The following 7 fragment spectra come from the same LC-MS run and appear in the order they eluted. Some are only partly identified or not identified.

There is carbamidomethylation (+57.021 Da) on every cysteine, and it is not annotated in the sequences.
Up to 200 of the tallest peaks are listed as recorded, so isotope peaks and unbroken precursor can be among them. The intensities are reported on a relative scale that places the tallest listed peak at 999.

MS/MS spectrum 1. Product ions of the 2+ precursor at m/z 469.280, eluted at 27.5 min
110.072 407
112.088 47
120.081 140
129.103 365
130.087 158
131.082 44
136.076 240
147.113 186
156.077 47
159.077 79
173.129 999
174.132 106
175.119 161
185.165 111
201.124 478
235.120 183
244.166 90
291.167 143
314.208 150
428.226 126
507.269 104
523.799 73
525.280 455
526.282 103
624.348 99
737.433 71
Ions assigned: 110.072 [immonium H]; 129.103 [y1-H2O]; 130.087 [y1-NH3]; 147.113 [y1]; 173.129 [a2]; 174.132 [a2 M+1]; 201.124 [b2]; 235.120 [int(PH)]; 291.167 [y3]; 314.208 [b3]; 428.226 [y4]; 507.269 [y5-H2O]; 525.280 [y5]; 526.282 [y5 M+1]; 624.348 [y6]; 737.433 [y7]
Candidate: SLLVPHGSK [99%]

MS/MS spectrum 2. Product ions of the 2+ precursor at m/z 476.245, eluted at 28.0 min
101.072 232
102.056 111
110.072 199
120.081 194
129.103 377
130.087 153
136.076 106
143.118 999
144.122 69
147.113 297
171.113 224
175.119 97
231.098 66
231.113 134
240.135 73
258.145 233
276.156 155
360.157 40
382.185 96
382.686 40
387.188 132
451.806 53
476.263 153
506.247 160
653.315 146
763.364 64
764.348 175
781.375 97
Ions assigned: 101.072 [immonium Q]; 102.056 [immonium E]; 120.081 [immonium F]; 129.103 [y1-H2O]; 130.087 [y1-NH3]; 143.118 [a2]; 144.122 [a2 M+1]; 147.113 [y1]; 171.113 [b2]; 231.098 [int(TE)]; 258.145 [y2-H2O]; 276.156 [y2]; 382.185 [y6-H2O²⁺]; 382.686 [y6-H2O²⁺ M+1]; 387.188 [y3-H2O]; 506.247 [y4]; 653.315 [y5]; 763.364 [y6-H2O]; 764.348 [y6-NH3]; 781.375 [y6]
Candidate: AVQFTEEK [95%]

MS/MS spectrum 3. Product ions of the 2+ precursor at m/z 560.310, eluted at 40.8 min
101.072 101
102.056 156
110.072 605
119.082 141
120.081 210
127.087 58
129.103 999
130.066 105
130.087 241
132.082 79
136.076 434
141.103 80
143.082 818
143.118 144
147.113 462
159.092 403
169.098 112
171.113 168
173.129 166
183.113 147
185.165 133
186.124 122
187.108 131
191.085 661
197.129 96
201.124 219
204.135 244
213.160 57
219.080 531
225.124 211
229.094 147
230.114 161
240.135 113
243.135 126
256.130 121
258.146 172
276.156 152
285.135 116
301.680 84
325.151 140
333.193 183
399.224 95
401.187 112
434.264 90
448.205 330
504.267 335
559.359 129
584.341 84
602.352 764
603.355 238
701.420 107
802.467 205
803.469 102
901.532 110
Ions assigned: none made
Candidate: unassigned

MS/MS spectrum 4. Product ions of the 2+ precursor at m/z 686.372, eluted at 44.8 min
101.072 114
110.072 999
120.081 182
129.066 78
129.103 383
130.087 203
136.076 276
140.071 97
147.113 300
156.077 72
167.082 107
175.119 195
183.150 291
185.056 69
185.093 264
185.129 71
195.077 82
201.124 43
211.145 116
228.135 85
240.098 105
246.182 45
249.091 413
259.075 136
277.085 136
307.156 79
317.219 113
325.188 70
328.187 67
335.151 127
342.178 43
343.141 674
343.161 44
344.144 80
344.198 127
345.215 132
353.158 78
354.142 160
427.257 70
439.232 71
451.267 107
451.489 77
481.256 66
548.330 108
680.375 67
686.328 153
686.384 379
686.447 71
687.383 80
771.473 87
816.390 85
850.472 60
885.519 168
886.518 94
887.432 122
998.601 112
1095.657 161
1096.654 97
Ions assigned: 101.072 [immonium Q]; 129.103 [y1-H2O]; 130.087 [y1-NH3]; 147.113 [y1]; 246.182 [y2]; 249.091 [a2]; 259.075 [b2-H2O]; 277.085 [b2]; 317.219 [y3]; 325.188 [int(PLN)]; 342.178 [int(LNN)]; 439.232 [int(PLNN)]; 548.330 [y10²⁺]; 680.375 [int(PLNNLQ)]; 771.473 [y7]; 885.519 [y8]; 886.518 [y8 M+1]; 998.601 [y9]; 1095.657 [y10]; 1096.654 [y10 M+1]
Candidate: M(+15.99)EPLNNLQVAVK [99%]

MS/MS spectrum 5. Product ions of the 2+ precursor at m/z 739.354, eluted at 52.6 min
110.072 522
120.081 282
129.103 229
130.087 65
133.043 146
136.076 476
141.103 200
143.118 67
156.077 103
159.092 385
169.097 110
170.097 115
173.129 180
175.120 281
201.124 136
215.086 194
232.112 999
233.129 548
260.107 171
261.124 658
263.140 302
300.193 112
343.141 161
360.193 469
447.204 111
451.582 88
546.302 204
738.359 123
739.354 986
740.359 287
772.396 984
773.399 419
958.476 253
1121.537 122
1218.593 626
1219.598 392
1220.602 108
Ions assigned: 133.043 [a1]; 136.076 [immonium Y]; 159.092 [immonium W]; 175.120 [y1]; 232.112 [a2]; 233.129 [int(PY-CO)]; 260.107 [b2]; 261.124 [int(PY)]; 360.193 [int(VPY)]; 447.204 [int(PYW)]; 546.302 [y5]; 739.354 [precursor²⁺]; 772.396 [y7]; 773.399 [y7 M+1]; 958.476 [y8]; 1121.537 [y9]; 1218.593 [y10]; 1219.598 [y10 M+1]; 1220.602 [y10 M+2]
Candidate: CVPYWPEVGSQR [95%]

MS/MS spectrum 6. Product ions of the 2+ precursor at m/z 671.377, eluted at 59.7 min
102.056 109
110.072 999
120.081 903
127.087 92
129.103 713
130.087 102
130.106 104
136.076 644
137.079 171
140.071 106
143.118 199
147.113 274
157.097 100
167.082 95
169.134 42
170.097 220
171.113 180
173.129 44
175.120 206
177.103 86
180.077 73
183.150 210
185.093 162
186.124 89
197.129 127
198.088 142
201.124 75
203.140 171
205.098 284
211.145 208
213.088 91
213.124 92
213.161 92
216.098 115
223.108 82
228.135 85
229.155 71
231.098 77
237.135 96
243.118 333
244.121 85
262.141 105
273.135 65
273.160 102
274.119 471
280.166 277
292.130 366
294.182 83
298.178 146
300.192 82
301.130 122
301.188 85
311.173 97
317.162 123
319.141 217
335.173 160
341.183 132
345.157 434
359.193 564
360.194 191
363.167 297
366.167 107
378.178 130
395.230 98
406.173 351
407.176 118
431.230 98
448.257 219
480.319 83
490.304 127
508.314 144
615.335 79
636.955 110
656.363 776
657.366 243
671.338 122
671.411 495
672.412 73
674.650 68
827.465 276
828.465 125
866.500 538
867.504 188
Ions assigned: 120.081 [immonium F]; 129.103 [y1-H2O]; 130.087 [y1-NH3]; 130.106 [y1-H2O M+1]; 147.113 [y1]; 177.103 [a2]; 198.088 [int(GSA-H2O)]; 205.098 [b2]; 216.098 [int(GSA)]; 262.141 [y2]; 274.119 [b3-H2O]; 280.166 [int(IPS-H2O)]; 292.130 [b3]; 298.178 [int(IPS)]; 335.173 [a4]; 341.183 [y3-H2O]; 345.157 [b4-H2O]; 359.193 [y3]; 360.194 [y3 M+1]; 363.167 [b4]; 395.230 [int(PIPS)]; 508.314 [int(PIPSL)]; 656.363 [y6]; 657.366 [y6 M+1]; 866.500 [y8]; 867.504 [y8 M+1]
Candidate: FGSAIPIPSLPDK [99%]

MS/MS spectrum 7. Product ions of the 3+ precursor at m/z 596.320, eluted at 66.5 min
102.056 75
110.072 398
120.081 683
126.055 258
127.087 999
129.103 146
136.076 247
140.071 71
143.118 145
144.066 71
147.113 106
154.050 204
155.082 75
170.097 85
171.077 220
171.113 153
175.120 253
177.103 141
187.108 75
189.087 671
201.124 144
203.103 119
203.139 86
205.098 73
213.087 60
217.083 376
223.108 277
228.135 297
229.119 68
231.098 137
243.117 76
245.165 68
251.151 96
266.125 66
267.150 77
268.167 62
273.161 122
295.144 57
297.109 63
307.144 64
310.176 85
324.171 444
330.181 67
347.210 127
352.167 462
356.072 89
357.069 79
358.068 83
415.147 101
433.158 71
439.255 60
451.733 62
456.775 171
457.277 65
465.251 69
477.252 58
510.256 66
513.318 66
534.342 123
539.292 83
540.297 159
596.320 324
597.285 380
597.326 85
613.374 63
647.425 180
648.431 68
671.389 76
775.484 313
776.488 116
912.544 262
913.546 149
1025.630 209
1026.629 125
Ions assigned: 102.056 [immonium E]; 110.072 [immonium H]; 120.081 [immonium F]; 175.120 [y1]; 189.087 [a2]; 217.083 [b2]; 433.158 [int(TEDS)]; 456.775 [y7²⁺]; 457.277 [y7²⁺ M+1]; 513.318 [y8²⁺]; 534.342 [y4]; 596.320 [precursor³⁺]; 613.374 [y10²⁺]; 647.425 [y5]; 648.431 [y5 M+1]; 775.484 [y6]; 776.488 [y6 M+1]; 912.544 [y7]; 913.546 [y7 M+1]; 1025.630 [y8]; 1026.629 [y8 M+1]
Candidate: SETEDSILHQLFIVR [98%]

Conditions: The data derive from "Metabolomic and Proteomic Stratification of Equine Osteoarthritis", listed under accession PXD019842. The biological source of the sample is Equus caballus. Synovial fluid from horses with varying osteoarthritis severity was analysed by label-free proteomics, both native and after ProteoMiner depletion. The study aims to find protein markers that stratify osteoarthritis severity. Sample conditions: material: synovial fluid; extract: ProteoMiner depleted. The digesting enzyme was trypsin. Acquisition was done on Q Exactive.